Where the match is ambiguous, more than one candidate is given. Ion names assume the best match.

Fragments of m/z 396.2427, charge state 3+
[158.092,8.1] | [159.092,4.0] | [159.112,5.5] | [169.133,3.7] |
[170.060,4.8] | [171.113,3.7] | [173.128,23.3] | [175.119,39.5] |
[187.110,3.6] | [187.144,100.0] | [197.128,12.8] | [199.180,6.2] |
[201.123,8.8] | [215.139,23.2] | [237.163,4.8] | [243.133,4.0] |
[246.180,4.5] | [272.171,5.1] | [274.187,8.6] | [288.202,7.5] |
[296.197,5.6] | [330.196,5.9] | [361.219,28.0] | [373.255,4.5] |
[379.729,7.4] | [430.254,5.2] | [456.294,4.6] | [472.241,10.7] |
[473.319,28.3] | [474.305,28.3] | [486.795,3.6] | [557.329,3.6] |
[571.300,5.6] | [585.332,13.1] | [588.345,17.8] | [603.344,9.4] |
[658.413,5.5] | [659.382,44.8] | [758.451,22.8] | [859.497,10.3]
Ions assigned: {"y1-NH3": 158.092, "int. VA": 171.113, "int. TV-CO": 173.128, "y1": 175.119, "a2": 187.144, "b2-H2O": 197.128, "int. TV": 201.123, "b2": 215.139, "y4²⁺": 237.163, "y2": 288.202, "y6²⁺": 330.196, "y7²⁺": 379.729, "y8²⁺": 430.254, "y4-NH3": 456.294, "y4": 473.319, "y9²⁺": 486.795, "y5": 588.345, "y6": 659.382, "y7": 758.451, "y8": 859.497}
Peptide: TILTVADGKLR
Match probability: 0.99
Chemical formula: C52H95N15O16
Calculated monoisotopic mass: 1185.7081 Da
Cleavages seen: 8 of 10
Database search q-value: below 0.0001
From protein: Uncharacterized protein (SPO2243, Q5LR86)
Species: Ruegeria pomeroyi
Measured neutral mass: 1185.706 Da

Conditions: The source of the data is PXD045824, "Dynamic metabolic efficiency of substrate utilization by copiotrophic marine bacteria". The study's record names Alteromonas macleodii and Ruegeria pomeroyi DSS-3. Recorded for this sample: strain: DSS-3; material: cells; medium: glucose + acetate. The peptides result from digestion with trypsin. Measured on Orbitrap Fusion.